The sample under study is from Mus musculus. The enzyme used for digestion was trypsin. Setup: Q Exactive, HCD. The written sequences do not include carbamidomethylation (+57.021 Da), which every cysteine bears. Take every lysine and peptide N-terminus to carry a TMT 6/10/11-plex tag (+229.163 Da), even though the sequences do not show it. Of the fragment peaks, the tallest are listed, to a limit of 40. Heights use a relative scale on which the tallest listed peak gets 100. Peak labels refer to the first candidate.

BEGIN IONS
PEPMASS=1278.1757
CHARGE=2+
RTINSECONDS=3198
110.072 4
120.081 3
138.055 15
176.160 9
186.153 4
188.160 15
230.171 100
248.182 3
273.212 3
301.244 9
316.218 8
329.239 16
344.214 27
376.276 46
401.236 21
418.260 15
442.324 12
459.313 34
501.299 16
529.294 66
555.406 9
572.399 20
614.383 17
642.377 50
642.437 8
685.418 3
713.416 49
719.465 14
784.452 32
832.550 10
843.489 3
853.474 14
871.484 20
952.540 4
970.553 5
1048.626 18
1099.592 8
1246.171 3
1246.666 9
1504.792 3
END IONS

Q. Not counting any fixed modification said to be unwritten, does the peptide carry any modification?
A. Yes. Reportable: oxidation on M19.

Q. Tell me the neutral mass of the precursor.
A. In daltons, 2554.337, from (m/z − 1.00728) × 2.

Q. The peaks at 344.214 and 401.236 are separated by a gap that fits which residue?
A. The spacing comes out at 57.022. That corresponds to glycine (G), residue mass 57.021.

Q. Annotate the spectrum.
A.
mz,ion
376.276,y1
344.214,b1
401.236,b2
529.294,b3
642.377,b4
713.416,b5
784.452,b6
871.484,b7
970.553,b8
1099.592,b9
459.313,y2-CH4SO
572.399,y3-CH4SO
719.465,y4-CH4SO
832.550,y5-CH4SO
1048.626,y7-CH4SO
853.474,b7-H2O
952.540,b8-H2O
316.218,a1
501.299,a3
614.383,a4
685.418,a5
843.489,a7
1246.171,prec-CH4SO 2+
120.081,imm F
230.171,whole tag
1246.666,prec-CH4SO 2+ isotope

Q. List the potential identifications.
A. NGQLAASVETAGDSELFLM(+15.99)K, 99%

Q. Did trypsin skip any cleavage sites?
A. Zero.

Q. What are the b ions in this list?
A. b1, b2, b3, b4, b5, b6, b7, b8 and b9.

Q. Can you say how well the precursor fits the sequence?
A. Calculation gives m/z 1278.1750, hence an error of +0.5 ppm.